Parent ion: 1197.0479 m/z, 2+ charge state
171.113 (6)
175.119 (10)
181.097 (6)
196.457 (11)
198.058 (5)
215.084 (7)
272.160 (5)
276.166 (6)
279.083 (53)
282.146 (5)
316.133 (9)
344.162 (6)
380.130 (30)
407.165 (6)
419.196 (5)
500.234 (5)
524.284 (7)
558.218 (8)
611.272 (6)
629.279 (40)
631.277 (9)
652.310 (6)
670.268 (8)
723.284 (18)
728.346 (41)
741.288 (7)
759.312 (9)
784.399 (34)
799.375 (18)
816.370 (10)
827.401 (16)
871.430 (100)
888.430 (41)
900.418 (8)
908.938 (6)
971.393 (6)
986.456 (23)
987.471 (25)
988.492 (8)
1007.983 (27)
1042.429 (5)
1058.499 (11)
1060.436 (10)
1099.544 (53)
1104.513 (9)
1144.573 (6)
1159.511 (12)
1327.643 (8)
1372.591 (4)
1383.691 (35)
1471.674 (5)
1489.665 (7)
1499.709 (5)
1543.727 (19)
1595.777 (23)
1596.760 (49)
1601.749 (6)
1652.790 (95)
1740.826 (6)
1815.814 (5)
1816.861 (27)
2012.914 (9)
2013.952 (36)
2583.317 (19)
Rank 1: M[Oxidation]MTPTYGPDGQVLDSPYTFTR
Certainty: 0.55
Competing matches: MM[Oxidation]TPTYGPDGQVLDSPYTFTR [0.45]
Too few site-determining ions to place the modification firmly.
Protein's organism: Sordaria macrospora
Assigned peaks, taking the likeliest candidate: 871.430 y7 | 1652.790 y15 | 1099.544 y9 | 279.083 b2 | 2013.952 y18 | 1383.691 y12 | 784.399 y6 | 380.130 b3 | 986.456 y8 | 1595.777 y14 | 723.284 b6-18 | 175.119 y1 | 316.133 b3-64 | 215.084 b2-64 | 741.288 b6 | 524.284 y4 | 276.166 y2

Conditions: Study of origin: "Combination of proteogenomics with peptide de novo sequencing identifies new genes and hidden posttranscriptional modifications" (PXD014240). The sample originates from Sordaria macrospora. Digestion of the proteins employed trypsin.